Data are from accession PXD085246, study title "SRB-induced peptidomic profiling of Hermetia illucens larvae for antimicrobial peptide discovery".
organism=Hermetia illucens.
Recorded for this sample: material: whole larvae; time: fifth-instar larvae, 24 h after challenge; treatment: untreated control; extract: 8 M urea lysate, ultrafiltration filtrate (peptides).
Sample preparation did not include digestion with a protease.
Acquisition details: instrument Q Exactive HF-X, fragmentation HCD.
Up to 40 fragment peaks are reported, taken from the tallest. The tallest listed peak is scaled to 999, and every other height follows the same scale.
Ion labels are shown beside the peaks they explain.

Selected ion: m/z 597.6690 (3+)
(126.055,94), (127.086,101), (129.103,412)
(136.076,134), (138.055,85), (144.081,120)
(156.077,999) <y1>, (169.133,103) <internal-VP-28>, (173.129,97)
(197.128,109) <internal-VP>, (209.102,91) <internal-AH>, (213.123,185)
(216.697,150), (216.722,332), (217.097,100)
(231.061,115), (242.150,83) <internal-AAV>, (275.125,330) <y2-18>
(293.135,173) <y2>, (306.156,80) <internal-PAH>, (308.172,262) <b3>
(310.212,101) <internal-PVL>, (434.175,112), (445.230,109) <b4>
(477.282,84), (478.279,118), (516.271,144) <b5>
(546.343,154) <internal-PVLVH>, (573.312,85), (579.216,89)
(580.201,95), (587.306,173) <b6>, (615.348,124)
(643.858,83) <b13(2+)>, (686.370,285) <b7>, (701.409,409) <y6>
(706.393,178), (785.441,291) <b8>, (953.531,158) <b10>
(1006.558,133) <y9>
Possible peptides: {"VAHHAAVVPAHPVLVHH": 0.99}
Elemental formula: C83H127N27O18
Calculated mass: 1789.9852 Da
Error: -0.0 ppm
Cleavages seen: 11 of 16
Order not fixed by the main ion series: V1-H3, P9-A10, P12-V13, L14-V15